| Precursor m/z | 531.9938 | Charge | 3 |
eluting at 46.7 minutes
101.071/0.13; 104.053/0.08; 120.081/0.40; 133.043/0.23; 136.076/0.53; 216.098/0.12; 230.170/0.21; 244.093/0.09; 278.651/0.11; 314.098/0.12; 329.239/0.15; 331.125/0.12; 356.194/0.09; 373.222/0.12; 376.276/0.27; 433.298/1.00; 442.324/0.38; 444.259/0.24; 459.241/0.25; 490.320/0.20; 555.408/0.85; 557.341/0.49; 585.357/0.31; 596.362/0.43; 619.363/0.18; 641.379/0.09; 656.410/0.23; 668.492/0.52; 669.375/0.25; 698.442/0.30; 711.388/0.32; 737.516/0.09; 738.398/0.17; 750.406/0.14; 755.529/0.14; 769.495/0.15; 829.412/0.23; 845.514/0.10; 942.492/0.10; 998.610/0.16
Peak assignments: 101.07 -> immonium Q, 136.08 -> immonium Y, 216.10 -> int. SQ, 230.17 -> intact tag, 244.09 -> int. QD, 329.24 -> b1, 331.13 -> int. SQD, 356.19 -> y4(2+), 376.28 -> y1, 433.30 -> y2, 442.32 -> b2, 555.41 -> b3, 596.36 -> y3, 668.49 -> b4, 711.39 -> y4, 737.52 -> b5-18, 755.53 -> b5, 998.61 -> b7
First choice: (+229.16)-VLLLSQDYGK(+229.16)
Reliability: 0.99
Runners-up: none close
PTMs: a TMT 6/10/11-plex tag on the N-terminus and a TMT 6/10/11-plex tag on K10
Chemical formula: C68[13C]8H126N14[15N]2O20
Error: +3.3 ppm
Protein: Spectrin beta chain (Sptbn1, A6JQC5)
Location: 549-558
Neutral mass: 1592.960 Da
Further peaks fit a co-eluting peptide: (+229.16)-NLQLFMENK(+229.16)/3 at m/z 532.31, with 490.32 -> y2, 585.36 -> b3, 619.36 -> y3, 698.44 -> b4, 750.41 -> y4, 845.51 -> b5

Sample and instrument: Sample source (organism): Rattus norvegicus. Recorded for this sample: material: adenohypophysis; multiplexed conditions: negative control and GnRH (gonadorelin) treated. Digestion enzyme: trypsin. These are HCD spectra acquired on Q Exactive HF.